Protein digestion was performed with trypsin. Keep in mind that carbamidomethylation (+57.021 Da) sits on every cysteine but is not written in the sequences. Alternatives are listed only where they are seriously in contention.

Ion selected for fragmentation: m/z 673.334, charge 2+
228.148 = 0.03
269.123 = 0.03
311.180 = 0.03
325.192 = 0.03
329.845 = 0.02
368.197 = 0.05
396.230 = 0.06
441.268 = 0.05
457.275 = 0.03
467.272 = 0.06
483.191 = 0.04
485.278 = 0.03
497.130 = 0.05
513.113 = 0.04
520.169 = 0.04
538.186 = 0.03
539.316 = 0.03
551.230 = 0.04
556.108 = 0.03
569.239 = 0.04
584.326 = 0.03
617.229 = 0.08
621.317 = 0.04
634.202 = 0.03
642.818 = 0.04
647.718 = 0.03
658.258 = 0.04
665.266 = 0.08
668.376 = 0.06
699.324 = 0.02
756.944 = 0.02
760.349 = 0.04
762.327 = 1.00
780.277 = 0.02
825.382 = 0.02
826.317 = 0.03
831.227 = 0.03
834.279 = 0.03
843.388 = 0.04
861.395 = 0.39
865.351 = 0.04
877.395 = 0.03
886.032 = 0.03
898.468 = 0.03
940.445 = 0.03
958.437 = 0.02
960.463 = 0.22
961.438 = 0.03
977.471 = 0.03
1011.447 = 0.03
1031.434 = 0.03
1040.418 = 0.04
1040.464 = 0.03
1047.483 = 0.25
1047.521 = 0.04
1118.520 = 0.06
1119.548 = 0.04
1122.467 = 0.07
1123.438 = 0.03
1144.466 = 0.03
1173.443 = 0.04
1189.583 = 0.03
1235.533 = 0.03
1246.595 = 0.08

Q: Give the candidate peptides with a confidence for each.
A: VGAASVVPNDSSDK (firm, 99%)

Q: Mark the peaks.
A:
551.230  y5
665.266  y6
762.327  y7
861.395  y8
960.463  y9
1047.483  y10
1118.520  y11
1189.583  y12
1246.595  y13
485.278  b6
843.388  y8-H2O
368.197  b5-H2O
457.275  a6